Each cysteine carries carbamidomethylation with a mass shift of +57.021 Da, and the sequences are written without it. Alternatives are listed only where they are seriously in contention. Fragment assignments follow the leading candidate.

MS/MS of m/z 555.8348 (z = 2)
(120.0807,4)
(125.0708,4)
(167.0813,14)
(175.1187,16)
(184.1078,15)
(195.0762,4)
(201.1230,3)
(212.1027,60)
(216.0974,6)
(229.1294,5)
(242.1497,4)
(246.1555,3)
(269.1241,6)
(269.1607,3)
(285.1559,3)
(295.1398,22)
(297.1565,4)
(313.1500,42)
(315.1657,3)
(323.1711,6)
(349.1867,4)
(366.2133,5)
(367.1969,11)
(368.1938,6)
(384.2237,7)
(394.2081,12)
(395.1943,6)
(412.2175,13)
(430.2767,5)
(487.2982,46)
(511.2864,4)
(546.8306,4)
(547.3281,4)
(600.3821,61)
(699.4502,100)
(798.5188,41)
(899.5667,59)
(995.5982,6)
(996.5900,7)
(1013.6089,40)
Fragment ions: y1 175.12, y2 246.16, y4 430.28, y5 487.30, y6 600.38, y7 699.45, y8 798.52, y9 899.57, y10 1013.61, b2 212.10, b3 313.15, b4 412.22, b5 511.29, y2-NH3 229.13, y10-H2O 995.60, y10-NH3 996.59, b2-NH3 195.08, b3-H2O 295.14, b4-H2O 394.21, b4-NH3 395.19, a2 184.11, a3 285.16, a4 384.22, parent-H2O^2+ 546.83, internal-TV 201.12, internal-NT 216.10, internal-LGA 242.15, internal-NTV-H2O 297.16, internal-NTV 315.17, parent-H2O^2+ M+1 547.33
Sequences that fit: {"PNTVVLGAIAR": 0.99}
Mass error: -0.6 ppm
Matched intensity: 90%
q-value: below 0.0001
Taxon: Fervidobacterium pennivorans
Stretches of unproven order: A8-I9

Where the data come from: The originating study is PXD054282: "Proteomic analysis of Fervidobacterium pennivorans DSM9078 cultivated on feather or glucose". Sample species: Fervidobacterium pennivorans DSM 9078. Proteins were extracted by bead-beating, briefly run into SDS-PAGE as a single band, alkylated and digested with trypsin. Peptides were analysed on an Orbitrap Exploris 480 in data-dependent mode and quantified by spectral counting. The sample: strain: DSM 9078; genome: CP003260. Proteins were cut into peptides with trypsin. For these measurements the instrument was Orbitrap Exploris 480.